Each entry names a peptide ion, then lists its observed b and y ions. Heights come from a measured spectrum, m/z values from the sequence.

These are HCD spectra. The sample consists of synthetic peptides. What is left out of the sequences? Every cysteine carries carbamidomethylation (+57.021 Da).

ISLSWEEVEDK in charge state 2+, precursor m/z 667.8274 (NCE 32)
147.113, Intensität 25 = y1;
201.123, Intensität 84 = b2;
262.140, Intensität 22 = y2;
391.182, Intensität 20 = y3;
401.239, Intensität 6 = b4;
467.711, Intensität 6 = y7²⁺;
490.251, Intensität 27 = y4;
511.227, Intensität 5 = y8²⁺;
619.293, Intensität 30 = y5;
748.336, Intensität 43 = y6;
934.415, Intensität 49 = y7;
1021.447, Intensität 100 = y8;
1134.531, Intensität 34 = y9;
1221.563, Intensität 46 = y10

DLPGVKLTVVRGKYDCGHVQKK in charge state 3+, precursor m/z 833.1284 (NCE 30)
147.113, Intensität 34 = y1;
229.118, Intensität 25 = b2;
275.208, Intensität 41 = y2;
383.193, Intensität 16 = b4;
403.266, Intensität 23 = y3;
502.335, Intensität 9 = y4;
787.915, Intensität 9 = y13²⁺;
821.470, Intensität 24 = b15²⁺;
837.449, Intensität 26 = y14²⁺;
856.446, Intensität 35 = y7;
887.973, Intensität 49 = y15²⁺;
944.515, Intensität 90 = y16²⁺;
998.525, Intensität 35 = b18²⁺;
1008.562, Intensität 89 = y17²⁺;
1048.059, Intensität 21 = b19²⁺;
1058.096, Intensität 13 = y18²⁺;
1086.607, Intensität 48 = y19²⁺;
1112.089, Intensität 14 = b20²⁺;
1135.134, Intensität 100 = y20²⁺

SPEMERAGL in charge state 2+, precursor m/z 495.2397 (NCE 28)
132.102, Intensität 46 = y1;
185.092, Intensität 22 = b2;
189.123, Intensität 4 = y2;
260.160, Intensität 1 = y3;
314.135, Intensität 15 = b3;
338.676, Intensität 1 = y6²⁺;
365.663, Intensität 2 = b6²⁺;
401.182, Intensität 2 = b7²⁺;
403.197, Intensität 1 = y7²⁺;
416.262, Intensität 6 = y4;
429.692, Intensität 3 = b8²⁺;
445.175, Intensität 2 = b4;
451.724, Intensität 100 = y8²⁺;
545.304, Intensität 21 = y5;
574.218, Intensität 1 = b5;
676.345, Intensität 43 = y6;
730.319, Intensität 2 = b6;
801.356, Intensität 1 = b7;
805.387, Intensität 46 = y7;
858.377, Intensität 2 = b8;
902.440, Intensität 3 = y8

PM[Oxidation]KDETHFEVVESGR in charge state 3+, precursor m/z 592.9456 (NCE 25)
245.095, Intensität 41 = b2;
319.172, Intensität 30 = y3;
428.187, Intensität 71 = b7²⁺;
448.215, Intensität 27 = y4;
488.217, Intensität 24 = b4;
501.721, Intensität 94 = b8²⁺;
530.265, Intensität 18 = y9²⁺;
547.283, Intensität 62 = y5;
566.242, Intensität 80 = b9²⁺;
580.788, Intensität 72 = y10²⁺;
615.777, Intensität 69 = b10²⁺;
617.260, Intensität 27 = b5;
645.310, Intensität 25 = y11²⁺;
646.352, Intensität 58 = y6;
665.311, Intensität 23 = b11²⁺;
702.823, Intensität 31 = y12²⁺;
729.832, Intensität 24 = b12²⁺;
766.871, Intensität 100 = y13²⁺;
775.394, Intensität 75 = y7;
840.388, Intensität 32 = y14²⁺;
855.367, Intensität 8 = b7;
922.463, Intensität 62 = y8

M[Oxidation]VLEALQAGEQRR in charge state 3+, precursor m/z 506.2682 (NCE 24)
175.119, Intensität 1 = y1;
230.143, Intensität 1 = y3²⁺;
247.111, Intensität 13 = b2;
323.175, Intensität 1 = y5²⁺;
358.694, Intensität 1 = y6²⁺;
360.195, Intensität 6 = b3;
422.723, Intensität 2 = y7²⁺;
459.279, Intensität 1 = y3;
479.265, Intensität 9 = y8²⁺;
489.238, Intensität 1 = b4;
514.783, Intensität 14 = y9²⁺;
560.275, Intensität 1 = b5;
579.305, Intensität 37 = y10²⁺;
635.847, Intensität 100 = y11²⁺;
645.343, Intensität 1 = y5;
673.359, Intensität 1 = b6;
685.381, Intensität 10 = y12²⁺

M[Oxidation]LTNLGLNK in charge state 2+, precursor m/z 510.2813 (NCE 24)
147.113, Intensität 9 = y1;
261.127, Intensität 65 = b2;
261.156, Intensität 23 = y2;
272.676, Intensität 1 = y5²⁺;
329.698, Intensität 1 = y6²⁺;
362.174, Intensität 11 = b3;
374.240, Intensität 6 = y3;
380.222, Intensität 2 = y7²⁺;
431.261, Intensität 37 = y4;
436.764, Intensität 1 = y8²⁺;
476.217, Intensität 5 = b4;
544.345, Intensität 13 = y5;
589.301, Intensität 11 = b5;
646.323, Intensität 2 = b6;
658.388, Intensität 28 = y6;
759.436, Intensität 100 = y7;
872.520, Intensität 10 = y8;
873.450, Intensität 1 = b8

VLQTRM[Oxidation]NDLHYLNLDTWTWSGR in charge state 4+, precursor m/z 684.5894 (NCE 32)
175.119, Intensität 10 = y1;
213.160, Intensität 5 = b2;
232.140, Intensität 6 = y2;
303.653, Intensität 9 = y5²⁺;
319.172, Intensität 37 = y3;
505.252, Intensität 85 = y4;
606.299, Intensität 100 = y5;
612.811, Intensität 29 = b10²⁺;
694.343, Intensität 29 = b11²⁺;
750.885, Intensität 19 = b12²⁺;
792.379, Intensität 25 = y6;
807.906, Intensität 45 = b13²⁺;
864.448, Intensität 21 = b14²⁺;
893.426, Intensität 13 = y7;
921.962, Intensität 39 = b15²⁺;
972.486, Intensität 8 = b16²⁺;
974.472, Intensität 16 = b8

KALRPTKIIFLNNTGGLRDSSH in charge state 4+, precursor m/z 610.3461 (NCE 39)
156.077, Intensität 100 = y1;
200.139, Intensität 3 = b2;
243.109, Intensität 8 = y2;
313.223, Intensität 2 = b3;
330.141, Intensität 9 = y3;
341.234, Intensität 5 = b9³⁺;
390.257, Intensität 4 = b10³⁺;
398.264, Intensität 15 = b7²⁺;
414.702, Intensität 5 = y8²⁺;
445.168, Intensität 4 = y4;
454.806, Intensität 28 = b8²⁺;
465.225, Intensität 5 = y9²⁺;
469.325, Intensität 11 = b4;
511.348, Intensität 11 = b9²⁺;
522.247, Intensität 9 = y10²⁺;
579.268, Intensität 16 = y11²⁺;
584.882, Intensität 3 = b10²⁺;
601.269, Intensität 5 = y5;
635.810, Intensität 13 = y12²⁺;
667.425, Intensität 26 = b6;
709.345, Intensität 8 = y13²⁺;
714.353, Intensität 4 = y6;
771.374, Intensität 9 = y7;
795.520, Intensität 36 = b7;
828.396, Intensität 37 = y8;
908.604, Intensität 10 = b8;
929.444, Intensität 17 = y9;
1021.688, Intensität 3 = b9;
1043.486, Intensität 10 = y10;
1157.529, Intensität 11 = y11;
1270.613, Intensität 3 = y12

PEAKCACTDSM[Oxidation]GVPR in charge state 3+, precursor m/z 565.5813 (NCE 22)
227.103, Intensität 40 = b2;
272.172, Intensität 72 = y2;
288.152, Intensität 12 = y5²⁺;
298.140, Intensität 9 = b3;
329.155, Intensität 11 = b6²⁺;
331.668, Intensität 22 = y6²⁺;
409.170, Intensität 25 = b7²⁺;
426.235, Intensität 9 = b4;
428.262, Intensität 40 = y4;
439.705, Intensität 15 = y8²⁺;
459.694, Intensität 15 = b8²⁺;
517.208, Intensität 87 = b9²⁺;
519.721, Intensität 13 = y9²⁺;
560.724, Intensität 23 = b10²⁺;
575.297, Intensität 25 = y5;
662.329, Intensität 46 = y6;
699.302, Intensität 10 = y12²⁺;
712.286, Intensität 32 = b13²⁺;
734.821, Intensität 100 = y13²⁺;
777.356, Intensität 20 = y7;
799.342, Intensität 44 = y14²⁺;
878.404, Intensität 18 = y8;
1038.434, Intensität 10 = y9

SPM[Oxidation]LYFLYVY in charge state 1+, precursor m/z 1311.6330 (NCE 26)
445.212, Intensität 27 = b4;
608.275, Intensität 63 = b5;
755.343, Intensität 63 = b6;
868.427, Intensität 100 = b7;
1031.491, Intensität 89 = b8;
1130.559, Intensität 81 = b9

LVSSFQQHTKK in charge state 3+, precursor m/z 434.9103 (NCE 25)
147.113, Intensität 2 = y1;
213.160, Intensität 10 = b2;
257.161, Intensität 1 = y4²⁺;
275.208, Intensität 1 = y2;
300.192, Intensität 1 = b3;
376.255, Intensität 1 = y3;
385.219, Intensität 1 = y6²⁺;
458.754, Intensität 5 = y7²⁺;
502.270, Intensität 5 = y8²⁺;
513.314, Intensität 1 = y4;
514.762, Intensität 1 = b9²⁺;
545.786, Intensität 100 = y9²⁺;
578.809, Intensität 1 = b10²⁺;
595.320, Intensität 16 = y10²⁺;
641.373, Intensität 2 = y5;
769.432, Intensität 1 = y6;
916.500, Intensität 1 = y7;
1003.532, Intensität 1 = y8;
1090.564, Intensität 1 = y9